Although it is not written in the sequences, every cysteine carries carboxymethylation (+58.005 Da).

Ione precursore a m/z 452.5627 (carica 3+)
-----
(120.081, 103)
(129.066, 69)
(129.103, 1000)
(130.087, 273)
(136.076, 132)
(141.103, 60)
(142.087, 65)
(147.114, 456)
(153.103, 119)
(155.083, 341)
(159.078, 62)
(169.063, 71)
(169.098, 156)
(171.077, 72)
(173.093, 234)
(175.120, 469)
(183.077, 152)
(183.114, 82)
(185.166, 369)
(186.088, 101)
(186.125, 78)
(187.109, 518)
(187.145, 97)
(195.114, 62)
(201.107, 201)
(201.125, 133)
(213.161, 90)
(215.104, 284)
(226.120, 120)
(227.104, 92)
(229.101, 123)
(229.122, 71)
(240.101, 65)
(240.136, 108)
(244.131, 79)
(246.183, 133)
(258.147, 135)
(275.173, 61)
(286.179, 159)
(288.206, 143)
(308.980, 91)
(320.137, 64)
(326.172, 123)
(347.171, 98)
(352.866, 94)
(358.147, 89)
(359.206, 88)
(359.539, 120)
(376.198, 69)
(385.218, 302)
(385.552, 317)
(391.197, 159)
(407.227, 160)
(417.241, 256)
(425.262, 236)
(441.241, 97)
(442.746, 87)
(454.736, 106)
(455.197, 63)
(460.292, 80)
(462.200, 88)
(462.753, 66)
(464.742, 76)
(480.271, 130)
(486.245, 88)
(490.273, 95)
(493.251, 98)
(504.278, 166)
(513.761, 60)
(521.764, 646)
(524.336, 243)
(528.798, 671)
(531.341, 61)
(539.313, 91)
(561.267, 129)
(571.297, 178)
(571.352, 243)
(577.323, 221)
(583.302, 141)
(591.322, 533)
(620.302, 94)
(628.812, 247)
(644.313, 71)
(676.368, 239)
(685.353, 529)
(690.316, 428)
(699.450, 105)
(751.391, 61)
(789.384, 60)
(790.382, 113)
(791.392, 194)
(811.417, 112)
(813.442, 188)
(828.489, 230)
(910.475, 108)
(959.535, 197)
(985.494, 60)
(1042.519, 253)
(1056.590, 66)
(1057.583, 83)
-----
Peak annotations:
* 175.120 = y1
* 187.109 = a2
* 215.104 = b2
* 286.179 = a3
* 288.206 = y2
* 407.227 = y6(2+)
* 425.262 = y3
* 464.742 = y7(2+)
* 493.251 = y8(2+)
* 521.764 = y9(2+)
* 524.336 = y4
* 571.297 = y10(2+)
* 620.302 = y11-17(2+)
* 628.812 = y11(2+)
* 685.353 = y5
* 813.442 = y6
* 910.475 = y7-18
* 985.494 = y8
* 1042.519 = y9
Best hit: VDVGGDKCVHLR
Confidence: firm, 99%
Explained intensity: 27%
Source protein: Cystatin-B (Cstb, Q62426)
Residues: 57-68
Species: Mus musculus
Precursor neutral mass: 1354.666 Da
Likely also present: EAPPMEKPEVVK, 3+, precursor 451.91. Ions: y1 147.114, y2 246.183, y5 571.352, y6 699.450, y7 828.489, y8 959.535, y9 1056.590

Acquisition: Sample organism: Mus musculus. Conditions of this sample: material: CD4+ T cells. The proteins were cleaved with trypsin. Analysis was carried out on Orbitrap Fusion.